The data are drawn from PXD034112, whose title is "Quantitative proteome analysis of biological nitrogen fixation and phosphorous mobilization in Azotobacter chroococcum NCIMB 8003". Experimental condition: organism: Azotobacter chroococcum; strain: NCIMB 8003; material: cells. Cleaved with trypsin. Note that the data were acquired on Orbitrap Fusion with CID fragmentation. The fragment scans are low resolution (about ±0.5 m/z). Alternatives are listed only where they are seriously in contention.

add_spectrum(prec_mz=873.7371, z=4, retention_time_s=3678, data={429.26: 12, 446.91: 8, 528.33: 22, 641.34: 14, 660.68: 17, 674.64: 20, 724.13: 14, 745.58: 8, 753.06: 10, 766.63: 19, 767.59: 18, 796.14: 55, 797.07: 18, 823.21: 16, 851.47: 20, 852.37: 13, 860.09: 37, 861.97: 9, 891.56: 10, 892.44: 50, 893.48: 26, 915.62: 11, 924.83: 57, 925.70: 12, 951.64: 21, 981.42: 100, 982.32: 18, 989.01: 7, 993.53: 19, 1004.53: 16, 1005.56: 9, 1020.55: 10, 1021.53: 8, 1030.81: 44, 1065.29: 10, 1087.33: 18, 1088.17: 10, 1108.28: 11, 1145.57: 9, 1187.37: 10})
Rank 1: AVEEVIKKGSYDLVLEQGSVVEVKPQYDITR - 99%
Formula: C156H255N39O51
Calculated monoisotopic mass: 3490.8559 Da
Precursor mass error: +18.1 ppm
Share of listed intensity explained: 74%
Cleavages seen: 15 of 30
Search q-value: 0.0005
Peak labels:
892.44 → y7
446.91 → y7(2+)
1020.55 → y8
674.64 → y11(2+)
724.13 → y12(2+)
796.14 → y14(2+)
860.09 → y15(2+)
924.83 → y16(2+)
981.42 → y17(2+)
1030.81 → y18(2+)
1087.33 → y19(2+)
989.01 → y26(3+)
1108.28 → y29(3+)
429.26 → b4
528.33 → b5
641.34 → b6
660.68 → b12(2+)
766.63 → b14(2+)
823.21 → b15(2+)
951.64 → b17(2+)
1187.37 → b22(2+)
915.62 → y16-H2O(2+)
893.48 → y7 iso1
1021.53 → y8 iso1